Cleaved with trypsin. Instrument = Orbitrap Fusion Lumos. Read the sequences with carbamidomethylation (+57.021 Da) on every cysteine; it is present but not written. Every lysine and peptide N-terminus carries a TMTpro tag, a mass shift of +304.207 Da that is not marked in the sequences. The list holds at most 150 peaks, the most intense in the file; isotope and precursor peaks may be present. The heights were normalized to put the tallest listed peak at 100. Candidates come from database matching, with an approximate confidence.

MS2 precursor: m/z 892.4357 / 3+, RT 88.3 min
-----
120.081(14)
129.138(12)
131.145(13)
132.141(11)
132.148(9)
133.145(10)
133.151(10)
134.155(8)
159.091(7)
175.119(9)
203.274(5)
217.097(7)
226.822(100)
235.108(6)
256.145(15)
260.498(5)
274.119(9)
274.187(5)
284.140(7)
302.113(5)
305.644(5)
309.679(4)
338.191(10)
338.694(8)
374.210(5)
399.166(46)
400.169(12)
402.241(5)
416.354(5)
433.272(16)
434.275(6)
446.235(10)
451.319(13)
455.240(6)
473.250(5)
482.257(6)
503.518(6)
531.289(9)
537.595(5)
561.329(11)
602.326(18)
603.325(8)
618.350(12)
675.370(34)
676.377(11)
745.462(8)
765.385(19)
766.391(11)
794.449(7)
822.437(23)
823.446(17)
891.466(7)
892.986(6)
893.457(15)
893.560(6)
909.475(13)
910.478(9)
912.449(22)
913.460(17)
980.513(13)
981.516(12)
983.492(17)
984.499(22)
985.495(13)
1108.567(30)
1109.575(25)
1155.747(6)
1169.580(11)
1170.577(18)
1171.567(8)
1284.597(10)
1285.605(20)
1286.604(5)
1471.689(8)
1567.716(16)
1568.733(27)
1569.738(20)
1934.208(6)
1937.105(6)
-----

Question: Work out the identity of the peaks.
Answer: 175.12: y1 +R | 274.19: y2 +V | 402.24: y3 +Q | 531.29: y4 +E | 602.33: y5 +A | 765.39: y6 +Y | 912.45: y7 +F | 983.49: y8 +A | 1169.58: y9 +W | 1284.60: y10 +D | 1567.72: y12 +PW | 433.27: b1 +Q | 561.33: b2 +Q | 618.35: b3 +G | 675.37: b4 +G | 822.44: b5 +F | 909.48: b6 +S | 980.51: b7 +A | 1108.57: b8 +Q | 794.45: a5 | 217.10: int(FS-H2O) | 235.11: int(FS) | 256.15: int(PW-CO) | 274.12: int(WD-CO) | 284.14: int(PW) | 302.11: int(WD) | 399.17: int(PWD) | 120.08: Imm-F | 159.09: Imm-W | 129.14: tag reporter | 131.15: tag reporter | 132.14: tag reporter | 132.15: tag reporter | 133.15: tag reporter | 133.15: tag reporter | 134.16: tag reporter | 400.17: int(PWD) iso1 | 434.28: b1 iso1 | 603.33: y5 iso1 | 676.38: b4 iso1 | 766.39: y6 iso1 | 823.45: b5 iso1 | 910.48: b6 iso1 | 913.46: y7 iso1 | 981.52: b7 iso1 | 1109.58: b8 iso1 | 1568.73: y12 iso1 | 1569.74: y12 iso2

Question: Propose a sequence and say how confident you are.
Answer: QQGGFSAQPWDWAFYAEQVR
Chance of being right: 0.99

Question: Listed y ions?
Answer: y1, y2, y3, y4, y5, y6, y7, y8, y9, y10 and y12.

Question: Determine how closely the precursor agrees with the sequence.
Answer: Calc. m/z 892.4369, error -1.4 ppm.

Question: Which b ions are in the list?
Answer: b1, b2, b3, b4, b5, b6, b7 and b8.